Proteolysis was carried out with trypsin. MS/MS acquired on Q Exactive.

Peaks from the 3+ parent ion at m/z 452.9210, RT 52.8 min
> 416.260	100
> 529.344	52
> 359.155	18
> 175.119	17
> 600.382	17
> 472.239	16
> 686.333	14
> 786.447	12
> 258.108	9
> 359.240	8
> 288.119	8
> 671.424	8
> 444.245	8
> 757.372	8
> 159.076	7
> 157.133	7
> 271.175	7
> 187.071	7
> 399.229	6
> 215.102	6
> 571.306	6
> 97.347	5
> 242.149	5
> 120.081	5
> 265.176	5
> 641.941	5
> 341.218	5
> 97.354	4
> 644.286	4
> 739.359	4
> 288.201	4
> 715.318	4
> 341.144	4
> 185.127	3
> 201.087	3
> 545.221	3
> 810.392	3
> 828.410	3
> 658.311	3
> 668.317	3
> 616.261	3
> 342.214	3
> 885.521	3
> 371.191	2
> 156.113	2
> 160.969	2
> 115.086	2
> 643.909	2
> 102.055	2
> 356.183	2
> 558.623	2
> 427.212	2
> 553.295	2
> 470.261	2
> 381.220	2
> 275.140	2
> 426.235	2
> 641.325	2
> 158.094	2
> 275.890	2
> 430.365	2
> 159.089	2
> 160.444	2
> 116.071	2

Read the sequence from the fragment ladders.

The precursor ion at m/z 452.9210 carries charge 3+, so its neutral mass is 1355.741 Da.

y series | from C-terminus | start H2O + H+ (19.018):
y1 175.119: +156.101 = R
y2 288.201: +113.082 = L/I
y3 359.240: +71.039 = A
y4 416.260: +57.020 = G
y5 529.344: +113.084 = L/I
y6 600.382: +71.038 = A
y7 671.424: +71.042 = A
y8 786.447: +115.023 = D
y9 885.521: +99.074 = V
From the last y ion to the intact peptide (MH+): 471.23 = an unresolved gap

b ions, from the N-terminus, starting at a proton (1.007):
b2 159.076: +158.069 = maybe A + S, or G + T; order not shown
b3 288.119: +129.043 = E
b4 359.155: +71.036 = A
b5 472.239: +113.084 = L/I
b6 571.306: +99.067 = V
b7 686.333: +115.027 = D
b8 757.372: +71.039 = A
b9 828.410: +71.038 = A

So far the sequence reads {158.069}EALVDAALGALR, with masses in place of the unread parts. L stands for leucine or isoleucine, which have the same mass.

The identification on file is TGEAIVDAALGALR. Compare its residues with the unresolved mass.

Gap 158.069 -> TG (158.069)
Peptide mass: 1355.741 Da (calculated).

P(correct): 0.99
Identified fragments: 175.12 (y1), 288.20 (y2), 359.24 (y3), 416.26 (y4), 529.34 (y5), 265.18 (y5(2+)), 600.38 (y6), 671.42 (y7), 786.45 (y8), 885.52 (y9), 159.08 (b2), 288.12 (b3), 359.16 (b4), 472.24 (b5), 571.31 (b6), 686.33 (b7), 757.37 (b8), 828.41 (b9), 158.09 (y1-NH3), 271.18 (y2-NH3), 342.21 (y3-NH3), 399.23 (y4-NH3), 341.14 (b4-H2O), 553.30 (b6-H2O), 668.32 (b7-H2O), 739.36 (b8-H2O), 810.39 (b9-H2O), 444.25 (a5), 157.13 (int(AI-CO)), 185.13 (int(AI)), 187.07 (int(GE)), 201.09 (int(EA)), 215.10 (int(VD)), 242.15 (int(ALG)), 258.11 (int(GEA)), 371.19 (int(GEAI)), 102.06 (Imm-E)